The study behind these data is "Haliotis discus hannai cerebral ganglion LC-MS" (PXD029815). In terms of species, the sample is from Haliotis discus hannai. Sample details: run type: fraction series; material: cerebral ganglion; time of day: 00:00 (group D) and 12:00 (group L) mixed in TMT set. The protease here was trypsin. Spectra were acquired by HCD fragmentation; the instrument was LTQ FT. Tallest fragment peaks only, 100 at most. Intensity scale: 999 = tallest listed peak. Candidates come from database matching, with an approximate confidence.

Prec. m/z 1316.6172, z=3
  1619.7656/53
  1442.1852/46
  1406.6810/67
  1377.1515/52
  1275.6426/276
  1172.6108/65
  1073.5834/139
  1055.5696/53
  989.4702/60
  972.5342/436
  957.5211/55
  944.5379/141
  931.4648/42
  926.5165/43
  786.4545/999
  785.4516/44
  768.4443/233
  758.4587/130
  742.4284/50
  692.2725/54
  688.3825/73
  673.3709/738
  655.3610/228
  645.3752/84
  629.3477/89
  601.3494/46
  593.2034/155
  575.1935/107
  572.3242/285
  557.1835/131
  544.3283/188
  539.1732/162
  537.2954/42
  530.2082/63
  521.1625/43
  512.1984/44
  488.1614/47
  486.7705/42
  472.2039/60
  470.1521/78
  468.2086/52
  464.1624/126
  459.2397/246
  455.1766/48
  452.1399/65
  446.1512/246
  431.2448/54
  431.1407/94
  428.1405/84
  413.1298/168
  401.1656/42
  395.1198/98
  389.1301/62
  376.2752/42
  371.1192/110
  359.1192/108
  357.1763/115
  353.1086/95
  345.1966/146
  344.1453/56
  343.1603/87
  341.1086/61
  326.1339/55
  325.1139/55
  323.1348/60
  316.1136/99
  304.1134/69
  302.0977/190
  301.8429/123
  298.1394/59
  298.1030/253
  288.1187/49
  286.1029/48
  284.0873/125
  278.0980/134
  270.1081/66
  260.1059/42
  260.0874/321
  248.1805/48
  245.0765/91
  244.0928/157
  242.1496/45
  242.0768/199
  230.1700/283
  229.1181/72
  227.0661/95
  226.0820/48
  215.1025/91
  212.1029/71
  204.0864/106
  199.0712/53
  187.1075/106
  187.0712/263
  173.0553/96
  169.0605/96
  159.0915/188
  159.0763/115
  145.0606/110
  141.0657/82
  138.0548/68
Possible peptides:
  (tmt)-DNLTLWTSDM(ox)QTEGEDSQK(tmt)DQLQDVEGEDGS picked at isotope +3 | 80%
Fragment assignments:
y2-H2O	145.0606
internal-EG-CO	159.0763
imm(W)	159.0915
internal-EG-H2O	169.0605
internal-DG	173.0553
internal-EG	187.0712
internal-DV-CO	187.1075
internal-DV	215.1025
internal-ED-H2O	227.0661
internal-VE	229.1181
cleaved tag	230.1700
internal-QL	242.1496
internal-DQ	244.0928
internal-ED	245.0765
y3-H2O	260.0874
internal-TEG-H2O	270.1081
y3	278.0980
internal-GED-H2O	284.0873
internal-TSD-H2O	286.1029
internal-TEG	288.1187
internal-EGE-H2O	298.1030
internal-GED	302.0977
internal-TSD	304.1134
internal-EGE	316.1136
internal-DVE-H2O	326.1339
internal-QDV	343.1603
internal-DVE	344.1453
b1	345.1966
internal-DQL	357.1763
internal-GEDG	359.1192
y4-H2O	389.1301
internal-DVEG	401.1656
internal-EGED	431.1407
a2	431.2448
y5-H2O	446.1512
b2	459.2397
y5	464.1624
internal-QDVE	472.2039
a3	544.3283
b3	572.3242
y6-H2O	575.1935
y6	593.2034
internal-QK(tmt)D	601.3494
a4	645.3752
b4-H2O	655.3610
b4	673.3709
internal-DSQK(tmt)	688.3825
y7	692.2725
a5	758.4587
b5-H2O	768.4443
b5	786.4545
a6	944.5379
b6	972.5342
b7-H2O	1055.5696
b7	1073.5834
b9	1275.6426